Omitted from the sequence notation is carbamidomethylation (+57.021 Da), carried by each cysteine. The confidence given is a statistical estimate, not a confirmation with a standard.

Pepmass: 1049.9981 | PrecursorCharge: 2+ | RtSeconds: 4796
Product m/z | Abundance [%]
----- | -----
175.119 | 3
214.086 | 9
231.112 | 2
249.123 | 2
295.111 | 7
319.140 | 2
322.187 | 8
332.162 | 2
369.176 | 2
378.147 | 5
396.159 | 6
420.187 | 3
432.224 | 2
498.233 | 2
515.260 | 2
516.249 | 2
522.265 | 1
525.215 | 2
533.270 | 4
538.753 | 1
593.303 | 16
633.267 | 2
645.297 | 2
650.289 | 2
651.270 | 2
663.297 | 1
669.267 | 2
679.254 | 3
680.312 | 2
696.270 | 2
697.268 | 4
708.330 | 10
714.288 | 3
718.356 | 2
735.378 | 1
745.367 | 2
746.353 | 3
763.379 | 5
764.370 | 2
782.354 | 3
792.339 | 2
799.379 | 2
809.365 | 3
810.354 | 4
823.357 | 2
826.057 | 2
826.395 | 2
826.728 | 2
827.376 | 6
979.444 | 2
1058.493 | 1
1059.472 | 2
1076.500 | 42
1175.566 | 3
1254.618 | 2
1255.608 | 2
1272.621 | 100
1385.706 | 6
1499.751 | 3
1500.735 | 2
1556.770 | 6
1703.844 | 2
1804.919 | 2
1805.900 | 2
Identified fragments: 175.12 y1 | 231.11 b2-64 | 249.12 int TF | 295.11 b2 | 319.14 int FGN | 322.19 y2 | 332.16 b3-64 | 369.18 int PGVD | 378.15 b3-18 | 396.16 b3 | 420.19 int TFGN | 432.22 int FGNI | 522.27 y4 | 525.22 b4-18 | 538.75 y10^2 | 593.30 y5 | 650.29 b6-64 | 697.27 b6-17 | 708.33 y6 | 714.29 b6 | 763.38 b7-64 | 799.38 a7 | 809.37 b7-18 | 810.35 b7-17 | 823.36 y7 | 827.38 b7 | 979.44 y9 | 1058.49 y10-18 | 1059.47 y10-17 | 1076.50 y10 | 1175.57 y11 | 1254.62 y12-18 | 1272.62 y12 | 1385.71 y13 | 1499.75 y14 | 1556.77 y15 | 1703.84 y16
Best hit: FM(+15.99)TFGNIPVPGVDDAAEFR
ID confidence: very high, 99%
Calculated monoisotopic mass: 2097.9830 Da
Mass error: -0.6 ppm
Explained intensity: 82%
Bonds covered: 15 of 18
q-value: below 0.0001
Protein: Myosin motor domain-containing protein (DPMN_026642, A0A9D4RDQ0)
Precursor neutral mass: 2097.982 Da
Order not shown by the fragments: F1-M2, G11-V12, A16-E17

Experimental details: The sample was sourced from Dreissena polymorpha. Proteins were proteolysed with trypsin. For these measurements the instrument was Q Exactive.